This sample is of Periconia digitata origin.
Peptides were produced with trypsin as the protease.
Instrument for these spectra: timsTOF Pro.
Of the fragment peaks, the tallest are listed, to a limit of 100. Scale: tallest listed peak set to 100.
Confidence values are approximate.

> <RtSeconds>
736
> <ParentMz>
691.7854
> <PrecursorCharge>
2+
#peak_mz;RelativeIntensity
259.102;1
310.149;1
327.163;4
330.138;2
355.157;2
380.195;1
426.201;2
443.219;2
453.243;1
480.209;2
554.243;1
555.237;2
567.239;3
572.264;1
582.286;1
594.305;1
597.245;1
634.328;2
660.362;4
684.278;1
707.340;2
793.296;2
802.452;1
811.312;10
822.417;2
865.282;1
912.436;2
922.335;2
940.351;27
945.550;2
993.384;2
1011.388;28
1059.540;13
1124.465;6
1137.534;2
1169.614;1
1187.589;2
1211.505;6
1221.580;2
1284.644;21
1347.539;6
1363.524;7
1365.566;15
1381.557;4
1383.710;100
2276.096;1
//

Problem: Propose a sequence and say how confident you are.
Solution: GNSLAEEDSSMDK, 0.99

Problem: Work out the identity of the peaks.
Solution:
| m/z | ion |
|---|---|
| 259.102 | b(3) |
| 355.157 | b(4)-17 |
| 426.201 | b(5)-17 |
| 443.219 | b(5) |
| 480.209 | y(4) |
| 555.237 | b(6)-17 |
| 567.239 | y(5) |
| 572.264 | b(6) |
| 597.245 | y(11)-18^2+ |
| 684.278 | b(7)-17 |
| 793.296 | y(7)-18 |
| 811.312 | y(7) |
| 922.335 | y(8)-18 |
| 940.351 | y(8) |
| 993.384 | y(9)-18 |
| 1011.388 | y(9) |
| 1124.465 | y(10) |
| 1211.505 | y(11) |

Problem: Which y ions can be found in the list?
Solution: y4, y5, y7, y8, y9, y10 and y11.

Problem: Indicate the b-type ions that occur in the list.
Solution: b3, b5 and b6.

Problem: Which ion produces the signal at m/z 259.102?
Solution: The m/z 259.102 peak is b(3), meaning the first 3 residues (GNS), charge 1+.